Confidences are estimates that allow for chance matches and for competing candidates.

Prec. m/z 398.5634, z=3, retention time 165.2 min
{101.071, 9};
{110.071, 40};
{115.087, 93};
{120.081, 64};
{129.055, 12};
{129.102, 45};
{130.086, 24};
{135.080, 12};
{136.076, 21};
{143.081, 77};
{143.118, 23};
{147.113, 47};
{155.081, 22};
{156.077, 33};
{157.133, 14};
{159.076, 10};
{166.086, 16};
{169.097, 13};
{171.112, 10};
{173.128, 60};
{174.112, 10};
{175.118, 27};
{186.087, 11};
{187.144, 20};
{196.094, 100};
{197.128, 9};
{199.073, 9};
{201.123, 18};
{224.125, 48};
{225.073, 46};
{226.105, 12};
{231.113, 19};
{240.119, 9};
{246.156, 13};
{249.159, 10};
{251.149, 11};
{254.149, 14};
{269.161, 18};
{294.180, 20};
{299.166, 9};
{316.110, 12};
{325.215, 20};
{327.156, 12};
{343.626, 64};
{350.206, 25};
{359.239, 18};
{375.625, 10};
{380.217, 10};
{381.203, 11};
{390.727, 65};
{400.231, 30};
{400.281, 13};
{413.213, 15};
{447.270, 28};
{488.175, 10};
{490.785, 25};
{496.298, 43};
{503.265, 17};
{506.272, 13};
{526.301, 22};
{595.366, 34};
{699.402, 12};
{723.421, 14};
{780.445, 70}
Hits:
  AAASIGQVHLAR - confident, 99%
Molecular formula: C51H88N18O15
Monoisotopic mass: 1192.6677 Da
Precursor mass error: +0.6 ppm
Matched intensity: 35%
From protein: Atypical kinase COQ8A, mitochondrial (COQ8A, Q8NI60)
Residues: 337-348
Organism: Homo sapiens
Observed mass: 1192.668 Da
Peak labels: 101.071 is imm(Q), 110.071 is imm(H), 115.087 is a(2), 143.081 is b(2), 175.118 is y(1), 246.156 is y(2), 359.239 is y(3), 390.727 is y(7) 2+, 447.270 is y(8) 2+, 490.785 is y(9) 2+, 496.298 is y(4), 526.301 is y(10) 2+, 595.366 is y(5), 723.421 is y(6), 780.445 is y(7)

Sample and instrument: The specimen is from Homo sapiens. Recorded for this sample: extract: multidrug inhibitor bead kinase enrichment; method: 2 m monolithic silica-C18 column, Q Exactive. Fragmentation used: HCD.